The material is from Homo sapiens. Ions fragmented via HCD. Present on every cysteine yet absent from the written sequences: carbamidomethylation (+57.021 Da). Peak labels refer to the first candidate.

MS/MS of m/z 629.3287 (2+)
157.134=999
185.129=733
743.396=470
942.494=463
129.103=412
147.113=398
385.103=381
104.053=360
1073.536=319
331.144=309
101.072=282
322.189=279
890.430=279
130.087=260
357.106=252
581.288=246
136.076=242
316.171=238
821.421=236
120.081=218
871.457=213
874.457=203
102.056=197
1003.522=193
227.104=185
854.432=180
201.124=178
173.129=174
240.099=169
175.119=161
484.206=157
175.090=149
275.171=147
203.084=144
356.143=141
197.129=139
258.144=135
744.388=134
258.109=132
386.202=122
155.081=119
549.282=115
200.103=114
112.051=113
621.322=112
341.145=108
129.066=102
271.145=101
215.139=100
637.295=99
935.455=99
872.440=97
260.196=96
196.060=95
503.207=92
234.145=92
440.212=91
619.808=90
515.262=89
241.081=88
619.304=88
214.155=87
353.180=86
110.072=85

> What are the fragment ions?
147.113 [y1], 275.171 [y2], 743.396 [y6], 871.457 [y7], 942.494 [y8], 1073.536 [y9], 185.129 [b2], 316.171 [b3], 515.262 [b5], 129.103 [y1-H2O], 130.087 [y1-NH3], 258.144 [y2-NH3], 386.202 [y3-H2O], 157.134 [a2], 331.144 [internal MAQ], 484.206 [internal PQ[+0.9840]EQ], 101.072 [Q immonium], 102.056 [E immonium], 104.053 [M immonium]

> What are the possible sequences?
AIMAQLPQ[+0.9840]EQK
Probability correct: 95%

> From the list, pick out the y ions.
y1, y2, y6, y7, y8 and y9.

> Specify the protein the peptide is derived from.
Catenin alpha-1 (CTNNA1, P35221), residues 671 to 681.